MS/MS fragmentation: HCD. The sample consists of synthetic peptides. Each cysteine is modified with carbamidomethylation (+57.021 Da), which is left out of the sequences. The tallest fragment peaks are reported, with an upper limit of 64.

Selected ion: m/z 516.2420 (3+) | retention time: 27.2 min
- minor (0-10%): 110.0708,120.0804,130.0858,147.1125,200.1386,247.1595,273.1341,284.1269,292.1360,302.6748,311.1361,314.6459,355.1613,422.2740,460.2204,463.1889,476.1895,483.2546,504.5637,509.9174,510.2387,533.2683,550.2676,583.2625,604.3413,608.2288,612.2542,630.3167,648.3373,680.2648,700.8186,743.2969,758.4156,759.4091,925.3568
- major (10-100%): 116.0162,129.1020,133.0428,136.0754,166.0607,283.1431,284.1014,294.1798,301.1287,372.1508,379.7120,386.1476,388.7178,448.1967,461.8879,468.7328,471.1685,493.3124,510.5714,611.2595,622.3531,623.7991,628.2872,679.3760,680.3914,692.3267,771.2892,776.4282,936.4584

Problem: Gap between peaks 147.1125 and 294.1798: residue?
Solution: Gap 147.0673: phenylalanine (F), residue mass 147.0684.

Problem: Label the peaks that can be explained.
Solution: 147.1125: y1 +K | 294.1798: y2 +F | 422.2740: y3 +K | 493.3124: y4 +A | 247.1595: y4^2 | 622.3531: y5 +E | 679.3760: y6 +G | 776.4282: y7 +P | 388.7178: y7^2 | 936.4584: y8 +C | 468.7328: y8^2 | 550.2676: y9^2 +Y | 623.7991: y10^2 +F | 692.3267: y11^2 +H | 461.8879: y11^3 | 301.1287: b2 +YH | 448.1967: b3 +F | 611.2595: b4 +Y | 771.2892: b5 +C | 386.1476: b5^2 | 925.3568: b7 +PG | 463.1889: b7^2 | 129.1020: y1-18 | 130.0858: y1-17 | 604.3413: y5-18 | 302.6748: y5-18^2 | 758.4156: y7-18 | 759.4091: y7-17 | 379.7120: y7-18^2 | 460.2204: y8-17^2 | 273.1341: a2 | 583.2625: a4 | 743.2969: a5 | 510.2387: precursor-18^3 | 510.5714: precursor-17^3 | 200.1386: AK internal | 283.1431: FY-28 internal | 311.1361: FY internal | 355.1613: PGEA internal | 471.1685: FYC internal | 483.2546: PGEAK internal | 608.2288: HFYC internal | 110.0708: H immonium | 120.0804: F immonium | 133.0428: C(cam) immonium | 136.0754: Y immonium

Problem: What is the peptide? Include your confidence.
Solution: YHFYCPGEAKFK (confidence 99%)